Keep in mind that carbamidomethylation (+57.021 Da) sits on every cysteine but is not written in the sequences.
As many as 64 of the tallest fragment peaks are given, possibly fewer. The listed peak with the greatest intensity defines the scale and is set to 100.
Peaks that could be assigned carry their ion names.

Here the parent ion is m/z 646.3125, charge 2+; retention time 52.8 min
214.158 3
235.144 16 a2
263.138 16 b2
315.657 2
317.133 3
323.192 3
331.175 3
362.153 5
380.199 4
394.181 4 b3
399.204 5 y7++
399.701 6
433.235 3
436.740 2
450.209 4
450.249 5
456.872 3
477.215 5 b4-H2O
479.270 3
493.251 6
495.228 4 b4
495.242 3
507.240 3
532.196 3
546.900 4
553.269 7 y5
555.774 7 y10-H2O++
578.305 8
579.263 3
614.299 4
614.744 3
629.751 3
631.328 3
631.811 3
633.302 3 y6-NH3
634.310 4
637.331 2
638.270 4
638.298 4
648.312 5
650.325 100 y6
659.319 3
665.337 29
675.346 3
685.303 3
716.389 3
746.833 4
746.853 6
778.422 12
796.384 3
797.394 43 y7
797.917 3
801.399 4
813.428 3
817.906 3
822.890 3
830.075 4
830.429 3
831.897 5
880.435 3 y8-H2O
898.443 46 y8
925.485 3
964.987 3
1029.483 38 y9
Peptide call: YVMTFPSAYGR 99%
Modified residues: none
Error: +2.9 ppm
Share of listed intensity explained: 58%
Bond coverage: 5 of 10
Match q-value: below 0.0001
Residues the ladder does not order: Y1-V2, S7-R11

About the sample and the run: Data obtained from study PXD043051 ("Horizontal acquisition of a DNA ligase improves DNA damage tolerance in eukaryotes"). Species: Adineta vaga. Conditions of this sample: material: whole animal soluble protein extract. Proteins were proteolysed with trypsin. Note that the instrument was timsTOF Pro.